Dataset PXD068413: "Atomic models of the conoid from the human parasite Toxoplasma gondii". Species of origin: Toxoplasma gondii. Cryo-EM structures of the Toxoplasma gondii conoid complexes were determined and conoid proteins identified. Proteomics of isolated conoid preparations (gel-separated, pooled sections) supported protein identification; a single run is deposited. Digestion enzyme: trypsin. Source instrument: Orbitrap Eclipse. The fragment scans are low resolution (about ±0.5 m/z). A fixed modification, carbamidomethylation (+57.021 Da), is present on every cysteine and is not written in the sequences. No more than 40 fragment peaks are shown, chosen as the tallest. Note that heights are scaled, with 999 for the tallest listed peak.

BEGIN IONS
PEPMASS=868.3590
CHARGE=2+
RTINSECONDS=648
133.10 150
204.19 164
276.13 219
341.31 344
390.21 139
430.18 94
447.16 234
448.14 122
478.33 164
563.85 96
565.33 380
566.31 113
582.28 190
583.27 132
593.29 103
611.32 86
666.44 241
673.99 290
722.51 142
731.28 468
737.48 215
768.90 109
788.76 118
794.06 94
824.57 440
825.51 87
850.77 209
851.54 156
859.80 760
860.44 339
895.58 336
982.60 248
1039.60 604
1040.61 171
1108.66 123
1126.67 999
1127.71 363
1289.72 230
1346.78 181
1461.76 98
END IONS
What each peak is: y12 = 1126.67; p-H2O²⁺ = 859.80; y11 = 1039.60; y15²⁺ = 731.28; y8 = 824.57; y5 = 565.33; y12 isotope = 1127.71; y3 = 341.31; y9 = 895.58; y14²⁺ = 673.99; y10 = 982.60; y6 = 666.44; b4 = 447.16; y13 = 1289.72; b2 = 276.13; y7 = 737.48; a5 = 582.28; y14 = 1346.78; y11 isotope = 1040.61; y2 = 204.19; y4 = 478.33; a1 = 133.10; b3 = 390.21; y12-H2O = 1108.66; y16²⁺ = 788.76; y5 isotope = 566.31; b5-NH3 = 593.29; y12²⁺ = 563.85; b4-NH3 = 430.18; y8 isotope = 825.51
Interpretation: CDNGYSGSASATSHHGK (prob. 0.99)
Molecular formula: C68H102N24O28S; Mass error: +1.1 ppm; Cleavages seen: 15 of 16; Precursor neutral mass: 1734.703 Da